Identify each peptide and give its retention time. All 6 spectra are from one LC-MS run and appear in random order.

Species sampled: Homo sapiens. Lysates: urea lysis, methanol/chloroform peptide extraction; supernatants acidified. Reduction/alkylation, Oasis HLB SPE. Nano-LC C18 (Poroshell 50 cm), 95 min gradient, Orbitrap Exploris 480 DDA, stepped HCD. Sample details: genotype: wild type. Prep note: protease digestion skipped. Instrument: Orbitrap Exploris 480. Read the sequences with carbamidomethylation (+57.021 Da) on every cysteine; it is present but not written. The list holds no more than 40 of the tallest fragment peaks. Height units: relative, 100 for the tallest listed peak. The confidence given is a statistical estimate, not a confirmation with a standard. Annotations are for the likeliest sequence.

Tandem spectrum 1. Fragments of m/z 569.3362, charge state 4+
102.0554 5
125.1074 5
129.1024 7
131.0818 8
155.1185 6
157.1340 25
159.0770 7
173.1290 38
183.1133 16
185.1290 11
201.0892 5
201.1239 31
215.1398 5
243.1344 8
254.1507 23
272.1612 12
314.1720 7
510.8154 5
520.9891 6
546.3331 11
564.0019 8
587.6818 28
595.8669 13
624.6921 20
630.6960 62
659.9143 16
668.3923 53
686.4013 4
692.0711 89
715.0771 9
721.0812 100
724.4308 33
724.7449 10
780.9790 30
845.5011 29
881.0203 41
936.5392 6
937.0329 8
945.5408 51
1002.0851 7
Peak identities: 510.82 (y8^2); 546.33 (y9^2 +A); 595.87 (y10^2 +V); 659.91 (y11^2 +K); 724.43 (y12^2 +E); 780.98 (y13^2 +L); 520.99 (y13^3); 845.50 (y14^2 +E); 564.00 (y14^3); 881.02 (y15^2 +A); 587.68 (y15^3); 945.54 (y16^2 +E); 630.70 (y16^3); 1002.09 (y17^2 +I); 668.39 (y17^3); 692.07 (y18^3 +A); 721.08 (y19^3 +S); 201.12 (b2 +LS); 272.16 (b3 +A); 936.54 (y16-H2O^2); 937.03 (y16-NH3^2); 183.11 (b2-H2O); 254.15 (b3-H2O); 173.13 (a2); 131.08 (int(SA-CO)); 157.13 (int(AI-CO)); 159.08 (int(SA)); 185.13 (int(AI)); 201.09 (int(EA)); 215.14 (int(IE-CO)); 243.13 (int(IE)); 314.17 (int(AIE)); 102.06 (E immonium)
Ranking: {"LSAIEAELEKVAHQLQALRR-[Amidated]": "99%"}
RT (min): 96.2

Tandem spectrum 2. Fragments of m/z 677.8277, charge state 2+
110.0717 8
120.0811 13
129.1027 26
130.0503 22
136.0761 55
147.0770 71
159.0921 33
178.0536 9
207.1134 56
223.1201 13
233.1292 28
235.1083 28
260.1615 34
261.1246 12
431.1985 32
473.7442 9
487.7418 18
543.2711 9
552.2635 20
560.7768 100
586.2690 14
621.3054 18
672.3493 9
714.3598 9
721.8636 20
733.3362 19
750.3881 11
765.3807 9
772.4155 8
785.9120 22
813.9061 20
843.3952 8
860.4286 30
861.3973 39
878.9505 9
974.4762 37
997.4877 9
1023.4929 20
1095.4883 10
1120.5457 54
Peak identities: 147.08 (y1 +Q); 260.16 (y2 +L); 672.35 (y5 +HFQ); 860.43 (y7 +ST); 1023.49 (y8 +Y); 1120.55 (y9 +P); 560.78 (y9^2); 235.11 (b2 +YA); 1095.49 (b9); 130.05 (y1-NH3); 843.40 (y7-NH3); 552.26 (y9-NH3^2); 207.11 (a2); 233.13 (int(PY-CO)); 261.12 (int(PY)); 733.34 (int(PYSTHF)); 110.07 (H immonium); 120.08 (F immonium); 136.08 (Y immonium)
Ranking: {"YAPYSTHFQLQ": "99%"}
RT (min): 53.2

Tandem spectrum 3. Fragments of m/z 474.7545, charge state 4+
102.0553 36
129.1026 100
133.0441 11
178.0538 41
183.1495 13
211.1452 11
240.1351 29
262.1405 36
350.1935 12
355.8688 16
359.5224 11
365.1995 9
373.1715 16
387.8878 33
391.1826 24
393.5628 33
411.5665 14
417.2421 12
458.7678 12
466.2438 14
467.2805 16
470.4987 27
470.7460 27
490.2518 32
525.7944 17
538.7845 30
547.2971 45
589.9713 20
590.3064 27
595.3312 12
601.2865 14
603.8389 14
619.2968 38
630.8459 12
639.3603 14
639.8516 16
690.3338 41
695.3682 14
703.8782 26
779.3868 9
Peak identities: 262.14 (y2 +KD); 391.18 (y3 +E); 490.25 (y4 +V); 619.30 (y5 +E); 690.33 (y6 +A); 779.39 (y13^2); 589.97 (y15^3 +PL); 467.28 (b8^2); 547.30 (b9^2 +C); 365.20 (b9^3); 603.84 (b10^2 +I); 639.36 (b11^2 +A); 703.88 (b12^2 +E); 373.17 (y3-H2O); 601.29 (y5-H2O); 458.77 (b8-NH3^2); 538.78 (b9-NH3^2); 595.33 (b10-NH3^2); 630.85 (b11-NH3^2); 695.37 (b12-NH3^2); 470.50 (p-NH3^4); 183.15 (int(PL-CO)); 211.15 (int(PL)); 102.06 (E immonium); 133.04 (C(cam) immonium); 470.75 (p-NH3^4 iso1); 590.31 (y15^3 iso1)
Ranking: {"KPLLEKSHCIAEVEKD": "99%"}
RT (min): 23.7

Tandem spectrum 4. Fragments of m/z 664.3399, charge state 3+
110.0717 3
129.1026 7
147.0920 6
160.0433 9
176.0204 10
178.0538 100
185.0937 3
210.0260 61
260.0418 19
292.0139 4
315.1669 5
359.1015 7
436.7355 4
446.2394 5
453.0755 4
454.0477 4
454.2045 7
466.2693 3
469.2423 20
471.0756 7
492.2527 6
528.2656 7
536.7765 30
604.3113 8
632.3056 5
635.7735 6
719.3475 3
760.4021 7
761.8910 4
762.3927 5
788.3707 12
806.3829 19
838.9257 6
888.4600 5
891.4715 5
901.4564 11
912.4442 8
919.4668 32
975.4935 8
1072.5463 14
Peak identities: 315.17 (y3 +PQA); 469.24 (y5 +PG); 632.31 (y6 +Y); 760.40 (y7 +K); 888.46 (y8 +Q); 975.49 (y9 +S); 1072.55 (y10 +P); 536.78 (y10^2); 454.20 (b4); 719.35 (b7 +PPA); 806.38 (b8 +S); 919.47 (b9 +L); 761.89 (b14^2); 838.93 (b16^2 +PG); 528.27 (y10-NH3^2); 788.37 (b8-H2O); 901.46 (b9-H2O); 891.47 (a9); 185.09 (int(PS)); 446.24 (int(KYPG)); 466.27 (int(PPASL)); 604.31 (int(PSQKY)); 110.07 (H immonium); 762.39 (b14^2 iso1)
Ranking: {"TNTHPPASLPSQKYPGPQA": "99%"}
RT (min): 32.0

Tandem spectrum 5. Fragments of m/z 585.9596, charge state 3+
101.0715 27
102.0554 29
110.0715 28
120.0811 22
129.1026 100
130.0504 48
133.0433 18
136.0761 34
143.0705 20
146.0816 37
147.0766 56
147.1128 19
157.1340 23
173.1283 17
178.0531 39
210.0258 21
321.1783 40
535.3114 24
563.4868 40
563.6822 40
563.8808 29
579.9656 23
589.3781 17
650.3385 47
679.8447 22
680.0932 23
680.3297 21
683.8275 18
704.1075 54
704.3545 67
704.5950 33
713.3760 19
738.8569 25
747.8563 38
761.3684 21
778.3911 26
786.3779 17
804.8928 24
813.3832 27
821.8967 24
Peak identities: 147.11 (y1 +K); 321.18 (y3 +SS); 535.31 (y5 +TI); 650.34 (y6 +D); 778.39 (y7 +Q); 786.38 (y13^2); 821.90 (y14^2 +A); 589.38 (b5); 129.10 (y1-H2O); 761.37 (y7-NH3); 813.38 (y14-NH3^2); 157.13 (a2); 579.97 (p-H2O^3); 101.07 (Q immonium); 133.04 (C(cam) immonium); 136.08 (Y immonium)
Ranking: {"LAKYICDNQDTISSK": "99%"}
RT (min): 27.1

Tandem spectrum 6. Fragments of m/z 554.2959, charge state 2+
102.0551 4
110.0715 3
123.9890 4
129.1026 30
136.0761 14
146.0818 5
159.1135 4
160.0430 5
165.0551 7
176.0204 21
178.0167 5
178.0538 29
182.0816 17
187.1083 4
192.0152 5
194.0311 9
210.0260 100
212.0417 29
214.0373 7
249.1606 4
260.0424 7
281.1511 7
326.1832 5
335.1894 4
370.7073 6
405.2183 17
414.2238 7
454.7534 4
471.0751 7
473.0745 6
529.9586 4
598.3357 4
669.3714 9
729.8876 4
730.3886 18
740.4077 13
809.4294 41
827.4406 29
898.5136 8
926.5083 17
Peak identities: 182.08 (y1 +Y); 281.15 (y2 +V); 598.34 (b6); 669.37 (b7 +A); 335.19 (b7^2); 740.41 (b8 +A); 370.71 (b8^2); 827.44 (b9 +S); 414.22 (b9^2); 926.51 (b10 +V); 326.18 (b7-H2O^2); 809.43 (b9-H2O); 405.22 (b9-H2O^2); 454.75 (b10-H2O^2); 898.51 (a10); 136.08 (Y immonium)
Ranking: {"ARPVSSAASVY": "99%"}
RT (min): 25.1